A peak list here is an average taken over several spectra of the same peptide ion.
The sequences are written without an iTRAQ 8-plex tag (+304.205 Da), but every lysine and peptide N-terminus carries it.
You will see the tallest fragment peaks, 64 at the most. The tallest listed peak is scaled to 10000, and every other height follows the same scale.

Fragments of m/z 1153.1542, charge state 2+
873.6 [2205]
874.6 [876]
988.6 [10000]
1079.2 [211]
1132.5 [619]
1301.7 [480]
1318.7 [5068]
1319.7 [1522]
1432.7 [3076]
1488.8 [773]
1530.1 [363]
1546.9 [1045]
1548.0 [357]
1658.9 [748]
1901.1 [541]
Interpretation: TGALLLDGNTLNYFGK
Match probability: 0.60
Identified fragments: 1432.7 is y(10) | 1658.9 is y(12) | 873.6 is b(6) | 988.6 is b(7) | 874.6 is b(6) isotope

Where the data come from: Derived from Arabidopsis thaliana. The technique used to fragment the peptides was CID. The fragment scans are low resolution (about ±0.5 m/z).